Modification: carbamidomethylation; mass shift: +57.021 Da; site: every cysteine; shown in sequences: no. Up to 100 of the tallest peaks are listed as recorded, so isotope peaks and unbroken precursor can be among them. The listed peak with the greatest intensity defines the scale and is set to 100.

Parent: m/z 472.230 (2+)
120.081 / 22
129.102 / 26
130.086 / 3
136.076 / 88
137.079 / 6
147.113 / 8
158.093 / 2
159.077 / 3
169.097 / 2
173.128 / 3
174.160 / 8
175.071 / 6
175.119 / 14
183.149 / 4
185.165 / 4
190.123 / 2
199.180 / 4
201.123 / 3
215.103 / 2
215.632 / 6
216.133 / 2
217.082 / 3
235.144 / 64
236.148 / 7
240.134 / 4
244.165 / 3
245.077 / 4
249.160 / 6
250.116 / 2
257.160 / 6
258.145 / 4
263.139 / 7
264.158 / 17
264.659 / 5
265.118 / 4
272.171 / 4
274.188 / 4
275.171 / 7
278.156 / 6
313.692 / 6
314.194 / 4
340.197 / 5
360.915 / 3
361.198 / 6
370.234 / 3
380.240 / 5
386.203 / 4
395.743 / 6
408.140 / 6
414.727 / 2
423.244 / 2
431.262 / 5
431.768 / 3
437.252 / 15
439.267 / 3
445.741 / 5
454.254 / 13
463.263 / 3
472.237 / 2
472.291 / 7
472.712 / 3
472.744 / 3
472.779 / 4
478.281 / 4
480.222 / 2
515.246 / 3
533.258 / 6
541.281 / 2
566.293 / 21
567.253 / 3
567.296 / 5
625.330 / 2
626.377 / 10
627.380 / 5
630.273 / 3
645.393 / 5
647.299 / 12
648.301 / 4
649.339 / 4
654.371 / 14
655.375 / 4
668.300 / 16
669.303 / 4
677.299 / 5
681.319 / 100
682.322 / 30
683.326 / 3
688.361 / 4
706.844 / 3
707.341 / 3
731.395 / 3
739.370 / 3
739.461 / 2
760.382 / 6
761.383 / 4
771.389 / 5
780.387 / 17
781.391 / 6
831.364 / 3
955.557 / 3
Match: YVDEYVR
ID confidence: 99%
Modified residues: none; Cleavages seen: 6 of 6; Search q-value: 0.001
Matched peaks: y1 175.119 | y2 274.188 | y3 437.252 | y4 566.293 | y5 681.319 | y6 780.387 | b2 263.139 | y1-NH3 158.093 | y2-NH3 257.160 | a2 235.144 | internal VD 215.103 | internal DE-CO 217.082 | internal DE 245.077 | internal DEY 408.140 | Y immonium 136.076 | Y immonium iso1 137.079 | a2 iso1 236.148 | y4 iso1 567.296 | y5 iso1 682.322 | y5 iso2 683.326 | y6 iso1 781.391

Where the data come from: The protease here was trypsin. Spectrometer: Q Exactive HF.